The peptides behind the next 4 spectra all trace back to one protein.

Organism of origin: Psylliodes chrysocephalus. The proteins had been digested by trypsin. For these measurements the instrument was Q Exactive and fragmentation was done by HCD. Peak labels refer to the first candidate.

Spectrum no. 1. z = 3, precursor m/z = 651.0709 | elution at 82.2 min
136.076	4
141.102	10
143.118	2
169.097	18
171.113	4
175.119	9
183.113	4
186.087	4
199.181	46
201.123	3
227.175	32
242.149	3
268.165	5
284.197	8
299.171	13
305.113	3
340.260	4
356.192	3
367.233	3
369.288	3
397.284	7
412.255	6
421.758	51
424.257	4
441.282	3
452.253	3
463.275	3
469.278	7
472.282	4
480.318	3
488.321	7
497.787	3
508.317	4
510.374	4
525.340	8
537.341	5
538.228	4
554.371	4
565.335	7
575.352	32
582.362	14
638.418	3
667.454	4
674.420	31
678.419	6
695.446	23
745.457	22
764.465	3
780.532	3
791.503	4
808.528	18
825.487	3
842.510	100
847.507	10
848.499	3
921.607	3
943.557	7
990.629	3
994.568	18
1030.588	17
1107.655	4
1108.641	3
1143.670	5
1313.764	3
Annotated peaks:
- y1, 175.119
- y4, 488.321
- y5, 575.352
- y6, 674.420
- y7, 745.457
- y8, 842.510
- y8++, 421.758
- y9, 943.557
- y9++, 472.282
- y10, 1030.588
- y11, 1143.670
- b2, 227.175
- b3, 340.260
- b4, 397.284
- b5, 525.340
- b6, 638.418
- b7, 695.446
- b8, 808.528
- b9, 921.607
- y8-NH3, 825.487
- y9-H2O++, 463.275
- b5-NH3, 508.317
- b7-NH3, 678.419
- b8-NH3, 791.503
- b10-H2O, 990.629
- a2, 199.181
- a4, 369.288
- a7, 667.454
- a8, 780.532
- internal PA-CO, 141.102
- internal IG-CO, 143.118
- internal PA, 169.097
- internal IG, 171.113
- internal LS-H2O, 183.113
- internal GQ, 186.087
- internal LS, 201.123
- internal QL, 242.149
- internal PAV, 268.165
- internal IIG, 284.197
- internal IGQ, 299.171
- internal GQLG, 356.192
- internal IIGQ, 412.255
Leading candidate: LIIGQLGLLSTPAVSSLIR
Assignment confidence: 0.99

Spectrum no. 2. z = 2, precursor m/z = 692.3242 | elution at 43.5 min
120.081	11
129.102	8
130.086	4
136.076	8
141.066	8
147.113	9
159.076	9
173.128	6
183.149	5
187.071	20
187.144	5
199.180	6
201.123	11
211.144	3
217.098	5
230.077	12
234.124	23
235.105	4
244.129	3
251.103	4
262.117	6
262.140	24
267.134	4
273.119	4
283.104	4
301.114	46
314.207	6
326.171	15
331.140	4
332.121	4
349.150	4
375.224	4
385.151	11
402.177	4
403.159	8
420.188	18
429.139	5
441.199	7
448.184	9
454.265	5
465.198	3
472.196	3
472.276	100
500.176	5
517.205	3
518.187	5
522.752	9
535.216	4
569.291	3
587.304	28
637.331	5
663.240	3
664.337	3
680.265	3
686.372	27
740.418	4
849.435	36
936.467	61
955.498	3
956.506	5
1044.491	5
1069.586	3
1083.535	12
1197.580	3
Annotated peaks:
- y1, 147.113
- y2, 262.140
- y3, 375.224
- y4, 472.276
- y5, 587.304
- y6, 686.372
- y7, 849.435
- y8, 936.467
- y9, 1083.535
- y10, 1197.580
- b2, 187.071
- b3, 301.114
- b4, 448.184
- b5, 535.216
- y1-H2O, 129.102
- y1-NH3, 130.086
- y2-H2O, 244.129
- y4-H2O, 454.265
- y5-H2O, 569.291
- b3-H2O, 283.104
- b5-H2O, 517.205
- b5-NH3, 518.187
- b6-H2O, 680.265
- a2, 159.076
- a3, 273.119
- a4, 420.188
- internal PI-CO, 183.149
- internal PI, 211.144
- internal DN, 230.077
- internal NF-CO, 234.124
- internal SY, 251.103
- internal NF, 262.117
- internal DPI, 326.171
- internal NFS-H2O, 331.140
- internal NFS, 349.150
- internal DPID, 441.199
- internal SYVD, 465.198
- F immonium, 120.081
- Y immonium, 136.076
Leading candidate: ADNFSYVDPIDK
Assignment confidence: 0.99

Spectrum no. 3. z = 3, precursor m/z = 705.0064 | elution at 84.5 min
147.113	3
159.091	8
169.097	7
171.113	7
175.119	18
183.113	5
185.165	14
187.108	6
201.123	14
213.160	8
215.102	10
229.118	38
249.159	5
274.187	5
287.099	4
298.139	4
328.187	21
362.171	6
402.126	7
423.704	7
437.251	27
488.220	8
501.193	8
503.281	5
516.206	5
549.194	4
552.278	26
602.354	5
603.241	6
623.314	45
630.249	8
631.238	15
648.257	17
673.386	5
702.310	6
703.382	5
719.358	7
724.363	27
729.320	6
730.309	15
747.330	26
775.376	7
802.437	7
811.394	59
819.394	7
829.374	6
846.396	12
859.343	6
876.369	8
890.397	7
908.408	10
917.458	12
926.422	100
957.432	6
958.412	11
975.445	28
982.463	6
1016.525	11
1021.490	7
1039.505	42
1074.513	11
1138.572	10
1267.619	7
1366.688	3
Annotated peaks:
- y1, 175.119
- y2, 274.187
- y3, 437.251
- y4, 552.278
- y5, 623.314
- y6, 724.363
- y7, 811.394
- y8, 926.422
- y9, 1039.505
- y10, 1138.572
- y11, 1267.619
- y12, 1366.688
- b2, 215.102
- b5, 501.193
- b6, 648.257
- b7, 747.330
- b8, 846.396
- b9, 975.445
- b10, 1074.513
- y8-H2O, 908.408
- y9-H2O, 1021.490
- b6-H2O, 630.249
- b6-NH3, 631.238
- b7-H2O, 729.320
- b7-NH3, 730.309
- b8-NH3, 829.374
- b9-H2O, 957.432
- b9-NH3, 958.412
- a2, 187.108
- internal VI-CO, 185.165
- internal VE-CO, 201.123
- internal VI, 213.160
- internal VE, 229.118
- internal DGN, 287.099
- internal VVE, 328.187
- internal DFV, 362.171
- internal DGND, 402.126
Leading candidate: VDGNDFVVEVIDSTADYVR
Assignment confidence: 0.99
Likely interfering peptide: LYNADIEYIVDEAVNEIK/3 at m/z 704.36, with y1 147.113, y4 503.281, y5 602.354, y6 673.386, b7 819.394, y8 917.458, y9 1016.525

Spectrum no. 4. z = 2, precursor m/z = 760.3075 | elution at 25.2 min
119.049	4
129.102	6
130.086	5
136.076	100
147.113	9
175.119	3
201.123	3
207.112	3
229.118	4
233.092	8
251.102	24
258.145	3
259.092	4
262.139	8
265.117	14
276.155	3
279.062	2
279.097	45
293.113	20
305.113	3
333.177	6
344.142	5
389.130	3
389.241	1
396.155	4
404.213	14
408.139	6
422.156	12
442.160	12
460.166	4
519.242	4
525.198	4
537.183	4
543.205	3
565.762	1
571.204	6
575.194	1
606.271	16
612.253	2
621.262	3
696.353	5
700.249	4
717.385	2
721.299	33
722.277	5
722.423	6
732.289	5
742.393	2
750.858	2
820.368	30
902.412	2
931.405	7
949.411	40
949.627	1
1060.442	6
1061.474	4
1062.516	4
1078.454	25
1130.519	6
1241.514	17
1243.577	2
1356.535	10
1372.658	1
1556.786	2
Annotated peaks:
- y1, 147.113
- y2, 262.139
- y3, 333.177
- y4, 404.213
- y5, 519.242
- y6, 606.271
- y7, 721.299
- y8, 820.368
- y9, 949.411
- y10, 1078.454
- y11, 1241.514
- y11++, 621.262
- y12, 1356.535
- b2, 279.097
- b3, 442.160
- b4, 571.204
- b5, 700.249
- y1-H2O, 129.102
- y1-NH3, 130.086
- y9-H2O, 931.405
- y10-H2O, 1060.442
- y11-H2O++, 612.253
- a2, 251.102
- a4, 543.205
- internal EV-CO, 201.123
- internal EV, 229.118
- internal EE, 259.092
- internal YE-CO, 265.117
- internal YE, 293.113
- internal EVD, 344.142
- internal DSDA, 389.130
- internal DYE, 408.139
- internal YEE, 422.156
- internal DYEE, 537.183
- Y immonium, 136.076
Leading candidate: YDYEEVDSDAADK
Assignment confidence: 0.99

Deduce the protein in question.
phosphoglucomutase (alpha-D-glucose-1,6-bisphosphate-dependent) (PSYICH_LOCUS15297, A0A9P0GIZ6).

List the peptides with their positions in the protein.
LIIGQLGLLSTPAVSSLIR (85-103), VDGNDFVVEVIDSTADYVR (178-196), YDYEEVDSDAADK (431-443), ADNFSYVDPIDK (474-485).

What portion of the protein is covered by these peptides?
Together they cover 63 out of 563 residues (11%).